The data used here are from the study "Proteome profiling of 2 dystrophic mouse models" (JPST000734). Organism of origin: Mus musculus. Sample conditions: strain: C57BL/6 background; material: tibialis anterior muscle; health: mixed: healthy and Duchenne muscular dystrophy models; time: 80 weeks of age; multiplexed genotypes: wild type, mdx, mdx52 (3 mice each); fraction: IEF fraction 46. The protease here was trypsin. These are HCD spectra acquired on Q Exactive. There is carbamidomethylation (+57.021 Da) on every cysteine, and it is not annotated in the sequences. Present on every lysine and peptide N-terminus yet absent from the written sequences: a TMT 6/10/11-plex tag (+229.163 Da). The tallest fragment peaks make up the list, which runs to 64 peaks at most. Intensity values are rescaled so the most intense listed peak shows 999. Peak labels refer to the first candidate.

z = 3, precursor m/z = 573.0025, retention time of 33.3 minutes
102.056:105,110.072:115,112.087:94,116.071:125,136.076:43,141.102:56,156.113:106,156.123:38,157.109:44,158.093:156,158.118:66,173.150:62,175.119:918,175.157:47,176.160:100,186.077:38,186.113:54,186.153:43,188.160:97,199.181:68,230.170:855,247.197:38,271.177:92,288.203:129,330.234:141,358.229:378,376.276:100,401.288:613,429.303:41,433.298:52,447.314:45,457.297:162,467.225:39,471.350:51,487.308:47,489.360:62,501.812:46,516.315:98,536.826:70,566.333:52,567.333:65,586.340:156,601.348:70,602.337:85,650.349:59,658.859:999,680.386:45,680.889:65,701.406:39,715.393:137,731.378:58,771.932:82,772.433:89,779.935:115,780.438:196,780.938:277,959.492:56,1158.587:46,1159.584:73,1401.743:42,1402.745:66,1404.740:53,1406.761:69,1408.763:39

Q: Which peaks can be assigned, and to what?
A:
y1 +R	175.119
y2 +L	288.203
y3 +L	401.288
y4 +D	516.315
y6(2+) +KE	501.812
y7(2+) +E	566.333
y9(2+) +VE	680.386
b1 +Q	358.229
b2 +V	457.297
b3 +E	586.340
b5(2+) +EK	536.826
b6(2+) +E	601.348
b7(2+) +D	658.859
y1-18	157.109
y1-17	158.093
y2-17	271.177
b7-17(2+)	650.349
a1	330.234
a2	429.303
internal EK	487.308
internal KED	602.337
internal EKED	731.378
Imm-E	102.056
Imm-R-17	112.087
tag ion	230.170
y9(2+) 13C	680.889

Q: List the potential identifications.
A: QVEEKEDLLR 0.99

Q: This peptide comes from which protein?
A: Swi5-dependent recombination DNA repair protein 1 homolog (Sfr1, Q8BP27), residues 235 to 244.